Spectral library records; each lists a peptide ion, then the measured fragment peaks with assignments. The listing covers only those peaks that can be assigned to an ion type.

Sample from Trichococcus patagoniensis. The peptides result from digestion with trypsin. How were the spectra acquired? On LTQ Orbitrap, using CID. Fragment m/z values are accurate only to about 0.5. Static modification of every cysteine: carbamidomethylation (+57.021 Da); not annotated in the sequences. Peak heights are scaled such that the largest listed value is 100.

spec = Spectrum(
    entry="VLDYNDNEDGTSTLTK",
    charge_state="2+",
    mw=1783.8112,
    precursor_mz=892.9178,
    productMz=[327.9, 462.2, 549.4, 587.9, 605.2, 638.7, 647.5, 702.9, 707.2, 720.1, 729.2, 777.6, 786.8, 817.1, 822.2, 834.1, 835.0, 843.3, 883.7, 946.1, 951.4, 963.2, 1047.3, 1065.3, 1078.2, 1135.4, 1162.2, 1180.3, 1181.3, 1218.3, 1219.2, 1236.2, 1276.3, 1294.5, 1323.3, 1406.5, 1439.4, 1457.3, 1555.4, 1572.4, 1638.3],
    y=[5, 8, 25, 4, 4, 9, 8, 15, 25, 12, 9, 28, 47, 24, 58, 12, 5, 13, 15, 20, 22, 7, 8, 48, 33, 4, 11, 61, 3, 23, 10, 9, 4, 100, 7, 8, 5, 32, 4, 51, 16],
    ann=["b3", "y4", "y5", "b5-NH3", "b5", "y12-H2O^2", "y12^2", "b6-NH3", "y7", "b6", "y13^2", "y14-H2O^2", "y14^2", "b7-NH3", "y8", "b7", "b7 iso1", "y15^2", "precursor-H2O^2", "b8-NH3", "y9", "b8", "y10-H2O", "y10", "b9", "b10", "y11-H2O", "y11", "y11 iso1", "b11-H2O", "b11-H2O iso1", "b11", "y12-H2O", "y12", "b12", "b13-H2O", "y13-H2O", "y13", "y14-NH3", "y14", "b15"]
)
ID confidence: 99%

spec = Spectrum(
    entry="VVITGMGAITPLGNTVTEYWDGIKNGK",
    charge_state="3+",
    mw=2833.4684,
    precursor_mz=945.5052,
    productMz=[428.1, 459.1, 600.9, 711.1, 714.2, 729.0, 730.2, 835.8, 841.7, 842.3, 879.3, 897.9, 997.0, 1053.3, 1089.2, 1109.0, 1117.3, 1183.4, 1211.4, 1262.2, 1318.6, 1891.7],
    y=[3, 3, 10, 7, 3, 25, 5, 12, 35, 19, 24, 3, 62, 100, 22, 8, 37, 29, 57, 41, 3, 3],
    ann=["y4-H2O", "y8^2", "b6", "b8-H2O", "y7-NH3", "b8", "b8 iso1", "y24-H2O^3", "y15^2 or y24^3", "b9", "y25^3", "y16^2", "y18^2", "y19^2", "y20^2", "y21-NH3^2 or y21-H2O^2", "y21^2", "y22^2", "y23^2", "y24^2", "y25^2", "y17"]
)
ID confidence: 99%

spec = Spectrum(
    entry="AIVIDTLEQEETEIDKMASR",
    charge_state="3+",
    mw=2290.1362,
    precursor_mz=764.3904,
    productMz=[703.1, 719.0, 783.4, 839.9, 890.4, 931.5, 932.3, 947.8, 995.4, 1004.5, 1045.1, 1053.8],
    y=[37, 10, 11, 11, 19, 17, 30, 68, 20, 100, 9, 71],
    ann=["y18^3", "y12^2", "y13^2", "y14^2", "y15^2", "y8-H2O", "y8-NH3", "y16^2", "y17-H2O^2", "y17^2", "y18-H2O^2", "y18^2"]
)
ID confidence: 99%

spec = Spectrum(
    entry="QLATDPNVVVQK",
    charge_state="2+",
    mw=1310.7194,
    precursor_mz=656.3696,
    productMz=[241.9, 275.0, 473.2, 511.1, 529.2, 535.7, 647.3, 783.4, 822.2, 898.3, 921.2, 999.3, 1037.4, 1070.4],
    y=[2, 2, 8, 7, 4, 3, 100, 42, 8, 16, 5, 11, 2, 14],
    ann=["b2", "y2", "y4", "b5-H2O", "b5", "y10^2", "precursor-H2O^2", "y7", "b8-NH3", "y8", "b9-NH3", "y9", "b10", "y10"]
)
ID confidence: 99%